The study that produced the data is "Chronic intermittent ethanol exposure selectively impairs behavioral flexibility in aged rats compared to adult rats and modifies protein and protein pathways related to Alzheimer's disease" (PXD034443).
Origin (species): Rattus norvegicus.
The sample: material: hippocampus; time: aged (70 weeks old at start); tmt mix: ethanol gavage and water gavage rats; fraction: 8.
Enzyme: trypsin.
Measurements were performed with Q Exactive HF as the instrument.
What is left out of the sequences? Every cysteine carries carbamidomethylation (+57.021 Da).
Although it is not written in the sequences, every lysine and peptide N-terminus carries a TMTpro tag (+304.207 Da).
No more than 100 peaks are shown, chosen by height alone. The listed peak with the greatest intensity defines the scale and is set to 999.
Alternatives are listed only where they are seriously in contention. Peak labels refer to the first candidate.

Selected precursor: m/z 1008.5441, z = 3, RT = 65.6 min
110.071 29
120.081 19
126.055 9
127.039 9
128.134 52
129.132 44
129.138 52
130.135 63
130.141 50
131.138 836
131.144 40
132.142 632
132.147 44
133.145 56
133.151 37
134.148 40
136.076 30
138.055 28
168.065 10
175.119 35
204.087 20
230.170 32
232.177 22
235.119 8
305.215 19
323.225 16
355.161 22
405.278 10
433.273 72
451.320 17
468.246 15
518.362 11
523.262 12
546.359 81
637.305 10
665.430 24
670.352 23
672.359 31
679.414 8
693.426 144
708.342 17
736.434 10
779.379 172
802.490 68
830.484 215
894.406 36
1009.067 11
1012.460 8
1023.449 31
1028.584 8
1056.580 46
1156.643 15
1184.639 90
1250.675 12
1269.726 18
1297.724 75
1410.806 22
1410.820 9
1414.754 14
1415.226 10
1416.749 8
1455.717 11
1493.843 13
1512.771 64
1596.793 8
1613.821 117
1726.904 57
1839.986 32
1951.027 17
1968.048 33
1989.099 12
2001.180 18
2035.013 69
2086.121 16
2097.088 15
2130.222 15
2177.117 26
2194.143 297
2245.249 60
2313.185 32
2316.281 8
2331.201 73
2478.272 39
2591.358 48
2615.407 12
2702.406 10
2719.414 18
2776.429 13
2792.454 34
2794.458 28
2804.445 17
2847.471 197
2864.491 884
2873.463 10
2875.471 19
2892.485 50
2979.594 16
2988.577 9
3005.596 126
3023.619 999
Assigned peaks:
175.12,y1+ +R
523.26,y4+ +NYA
637.31,y5+ +N
708.34,y6+ +A
779.38,y7+ +A
894.41,y8+ +D
1023.45,y9+ +E
1512.77,y11+ +GK
1613.82,y12+ +T
1726.90,y13+ +I
1839.99,y14+ +L
1968.05,y15+ +Q
2097.09,y16+ +E
2194.14,y17+ +P
2331.20,y18+ +H
2478.27,y19+ +F
2591.36,y20+ +L
433.27,b1+ +Q
546.36,b2+ +L
693.43,b3+ +F
830.48,b4+ +H
1056.58,b6+ +PE
1184.64,b7+ +Q
1297.72,b8+ +L
1410.81,b9+ +I
2001.18,b12+ +TGK
2130.22,b13+ +E
2245.25,b14+ +D
2316.28,b15+ +A
2615.41,b18+ +ANN
1596.79,y12-NH3+
1951.03,y15-NH3+
2177.12,y17-NH3+
2313.19,y18-H2O+
1493.84,b10-H2O+
1416.75,b20-NH3++
405.28,a1+
518.36,a2+
665.43,a3+
802.49,a4+
1028.58,a6+
1156.64,a7+
1269.73,a8+
3023.62,p+
235.12,internal HP
355.16,internal PEQ
468.25,internal PEQL
110.07,H immonium
120.08,F immonium
136.08,Y immonium
305.22,cleaved tag
128.13,reporter
129.13,reporter
129.14,reporter
130.14,reporter
130.14,reporter
131.14,reporter
131.14,reporter
132.14,reporter
132.15,reporter
133.15,reporter
133.15,reporter
134.15,reporter
What it could be:
1) QLFHPEQLITGKEDAANNYAR: near certain, 99%
Modified residues: only the fixed ones; Chemical formula: C122[13C]14H213N33[15N]4O40; Monoisotopic mass: 3022.6122 Da; Precursor error: -0.6 ppm; Share of listed intensity explained: 74%; Backbone bonds with an ion: 18 of 20; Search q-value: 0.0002; Precursor neutral mass: 3022.610 Da